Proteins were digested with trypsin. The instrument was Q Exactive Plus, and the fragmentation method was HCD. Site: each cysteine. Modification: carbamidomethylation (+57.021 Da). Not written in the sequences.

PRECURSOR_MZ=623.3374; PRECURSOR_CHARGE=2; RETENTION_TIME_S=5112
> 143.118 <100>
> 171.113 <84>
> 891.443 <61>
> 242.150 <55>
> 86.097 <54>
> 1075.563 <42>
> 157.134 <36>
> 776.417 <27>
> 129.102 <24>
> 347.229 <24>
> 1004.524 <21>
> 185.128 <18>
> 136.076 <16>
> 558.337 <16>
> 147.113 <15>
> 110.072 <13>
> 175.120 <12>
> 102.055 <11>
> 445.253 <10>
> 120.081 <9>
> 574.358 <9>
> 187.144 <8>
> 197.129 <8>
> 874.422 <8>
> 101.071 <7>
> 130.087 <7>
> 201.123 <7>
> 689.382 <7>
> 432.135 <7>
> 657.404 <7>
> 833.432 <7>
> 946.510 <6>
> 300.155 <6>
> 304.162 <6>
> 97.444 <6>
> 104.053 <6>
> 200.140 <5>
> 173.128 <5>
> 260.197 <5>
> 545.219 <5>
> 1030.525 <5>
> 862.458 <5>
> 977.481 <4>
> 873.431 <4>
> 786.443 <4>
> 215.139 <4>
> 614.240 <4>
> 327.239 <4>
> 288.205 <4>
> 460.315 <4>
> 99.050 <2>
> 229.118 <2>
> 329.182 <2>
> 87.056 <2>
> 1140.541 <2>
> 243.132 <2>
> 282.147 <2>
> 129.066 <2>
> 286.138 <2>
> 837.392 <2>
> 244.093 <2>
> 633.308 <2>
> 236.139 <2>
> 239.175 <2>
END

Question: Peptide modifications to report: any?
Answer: Nope.

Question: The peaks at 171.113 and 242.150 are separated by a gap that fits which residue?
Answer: The gap amounts to 71.037; the matching residue is alanine (A) at residue mass 71.037.

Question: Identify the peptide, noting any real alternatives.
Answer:
  AVALDSDNISLK 0.99

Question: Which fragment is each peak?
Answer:
imm. L/I 86.097
imm. N 87.056
y1-H2O 129.102
y1-NH3 130.087
a2 143.118
y1 147.113
int. AL-CO 157.134
b2 171.113
int. IS-CO 173.128
int. AL 185.128
int. IS 201.123
int. LD 229.118
b3 242.150
y2 260.197
int. ALD 300.155
y3 347.229
int. DSDN 432.135
y4 460.315
y5 574.358
y6 689.382
y7 776.417
y8-H2O 873.431
y8-NH3 874.422
y8 891.443
y9 1004.524
y10 1075.563

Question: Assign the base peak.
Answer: m/z 143.118 represents a2, namely the first 2 residues (AV), charge 1+, minus CO.